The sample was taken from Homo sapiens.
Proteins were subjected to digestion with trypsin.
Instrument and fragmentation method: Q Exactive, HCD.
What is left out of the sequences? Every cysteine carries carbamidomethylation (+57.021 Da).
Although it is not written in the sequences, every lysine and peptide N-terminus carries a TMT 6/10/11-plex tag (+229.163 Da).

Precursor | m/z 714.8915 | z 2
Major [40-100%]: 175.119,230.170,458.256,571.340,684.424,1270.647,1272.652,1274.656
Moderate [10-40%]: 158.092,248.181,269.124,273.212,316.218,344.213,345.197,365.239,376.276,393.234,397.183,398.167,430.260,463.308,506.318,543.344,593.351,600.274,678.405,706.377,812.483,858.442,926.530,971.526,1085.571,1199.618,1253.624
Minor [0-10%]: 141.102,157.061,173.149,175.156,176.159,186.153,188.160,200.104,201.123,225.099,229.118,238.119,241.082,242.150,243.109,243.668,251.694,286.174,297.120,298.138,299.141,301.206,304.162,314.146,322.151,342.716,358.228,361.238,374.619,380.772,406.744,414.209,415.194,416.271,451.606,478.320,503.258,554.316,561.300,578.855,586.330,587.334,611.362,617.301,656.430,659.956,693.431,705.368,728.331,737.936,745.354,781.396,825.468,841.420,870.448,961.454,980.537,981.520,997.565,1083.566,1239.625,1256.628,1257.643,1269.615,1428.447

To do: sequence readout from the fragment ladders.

Taking the precursor at m/z 714.8915 with its charge of 2+, we get a neutral mass of 1427.768 Da.

Series: y; read from: C-terminus; start: water plus a proton (19.018):
y1 175.119: +156.101 = R
y2 304.162: +129.043 = E
y4 503.258: +199.096 = a gap (could be A + Q, in either order)
y5 617.301: +114.043 = N
y6 745.354: +128.053 = Q
y7 858.442: +113.088 = L/I
y8 971.526: +113.084 = L/I
y9 1085.571: +114.045 = N
The whole peptide (MH+) lies 343.20 above the last y ion, matching N with the terminal +229.16

b ladder (N-terminus first), start = proton (1.007):
b1 344.213: +343.206 = N with the terminal +229.16
b2 458.256: +114.043 = N
b3 571.340: +113.084 = L/I
b4 684.424: +113.084 = L/I
b5 812.483: +128.059 = Q
b6 926.530: +114.047 = N
b7 997.565: +71.035 = A
Whole peptide (MH+, less water) minus the last b ion: 413.20 = an unread stretch

Given the precursor mass, the b ion at 997.565 and the y ion at 304.162 break bonds that are 128.06 apart: Q

It matches NNILQNAQER, which is 1427.768 Da by calculation. The mass differences alone cannot distinguish L from I.

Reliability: near certain
Peaks accounted for: 158.09 = y1-NH3+, 175.12 = y1+, 200.10 = int AQ, 230.17 = intact tag, 242.15 = int LQ, 243.11 = int QN, 304.16 = y2+, 314.15 = int QNA, 316.22 = a1+, 344.21 = b1+, 414.21 = y3-H2O+, 415.19 = y3-NH3+, 430.26 = a2+, 458.26 = b2+, 503.26 = y4+, 543.34 = a3+, 554.32 = b3-NH3+, 571.34 = b3+, 600.27 = y5-NH3+, 617.30 = y5+, 656.43 = a4+, 684.42 = b4+, 706.38 = prec-NH3++, 728.33 = y6-NH3+, 745.35 = y6+, 812.48 = b5+, 841.42 = y7-NH3+, 858.44 = y7+, 926.53 = b6+, 971.53 = y8+, 980.54 = b7-NH3+, 997.57 = b7+, 1085.57 = y9+